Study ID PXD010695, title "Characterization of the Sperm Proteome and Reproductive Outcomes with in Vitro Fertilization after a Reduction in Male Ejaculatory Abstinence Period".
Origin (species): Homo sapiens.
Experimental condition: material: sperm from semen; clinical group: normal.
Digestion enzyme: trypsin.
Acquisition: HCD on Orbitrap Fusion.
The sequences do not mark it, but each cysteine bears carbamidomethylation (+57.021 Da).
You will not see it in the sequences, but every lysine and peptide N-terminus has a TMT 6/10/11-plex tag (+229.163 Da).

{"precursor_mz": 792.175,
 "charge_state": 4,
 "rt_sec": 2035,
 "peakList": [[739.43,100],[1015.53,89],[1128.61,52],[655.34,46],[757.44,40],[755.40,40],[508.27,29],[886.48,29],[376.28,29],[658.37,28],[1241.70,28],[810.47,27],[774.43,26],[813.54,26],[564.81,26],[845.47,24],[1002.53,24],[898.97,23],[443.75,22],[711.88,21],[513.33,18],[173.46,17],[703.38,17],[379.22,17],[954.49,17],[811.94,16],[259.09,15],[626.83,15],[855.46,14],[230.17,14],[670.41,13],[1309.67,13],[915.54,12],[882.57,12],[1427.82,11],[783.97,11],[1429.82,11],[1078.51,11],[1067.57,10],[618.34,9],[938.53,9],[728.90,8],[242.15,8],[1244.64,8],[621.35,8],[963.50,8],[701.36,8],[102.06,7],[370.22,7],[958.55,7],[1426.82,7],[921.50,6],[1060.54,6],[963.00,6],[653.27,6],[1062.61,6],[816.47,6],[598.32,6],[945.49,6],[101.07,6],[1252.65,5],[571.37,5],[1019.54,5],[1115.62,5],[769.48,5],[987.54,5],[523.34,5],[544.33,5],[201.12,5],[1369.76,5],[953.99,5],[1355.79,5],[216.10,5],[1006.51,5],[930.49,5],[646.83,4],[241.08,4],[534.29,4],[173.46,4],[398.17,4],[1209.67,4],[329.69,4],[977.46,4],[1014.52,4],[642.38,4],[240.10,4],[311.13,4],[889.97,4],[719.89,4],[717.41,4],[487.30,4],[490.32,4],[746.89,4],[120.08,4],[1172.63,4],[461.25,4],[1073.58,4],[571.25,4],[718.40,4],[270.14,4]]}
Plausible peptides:
1) LSNNVEELLQSSLSLGGQEQAPEHK (very strong, 99%)
Modified residues: only the fixed ones; Elemental formula: C130[13C]8H227N35[15N]2O47; Monoisotopic mass: 3164.6719 Da; Bond coverage: 22 of 24; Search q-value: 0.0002; Residues whose order the peaks leave open: L1-N3
Fragment ions: Imm-Q (101.07); Imm-E (102.06); int. SL (201.12); int. QS (216.10); cleaved tag (230.17); int. EE-18 (241.08); int. LQ (242.15); int. EE (259.09); y4^2 (370.22); y1 (376.28); y6-17^2 (461.25); y2 (513.33); y7^2 (534.29); b3 (544.33); y8^2 (598.32); y9^2 (626.83); y3 (642.38); y10-17^2 (646.83); y10^2 (655.34); b4 (658.37); y11^2 (711.88); y4 (739.43); y12-17^2 (746.89); y12^2 (755.40); b5 (757.44); y5 (810.47); y13^2 (811.94); y14^2 (855.46); b6 (886.48); y15-18^2 (889.97); y15^2 (898.97); y6-17 (921.50); y6 (938.53); y16-18^2 (953.99); y16-17^2 (954.49); y16^2 (963.00); y16^2+i (963.50); a7 (987.54); b7 (1015.53); y17^2 (1019.54); y7 (1067.57); b8 (1128.61); b9 (1241.70); y9 (1252.65); y10 (1309.67); b10 (1369.76)
Likely also present: GTSLDLVFFK (2+, m/z 792.98): y2 (523.34); y3 (670.41); b5 (703.38); y4 (769.48); b6 (816.47); y5 (882.57); b7 (915.54); b8 (1062.61); b9 (1209.67)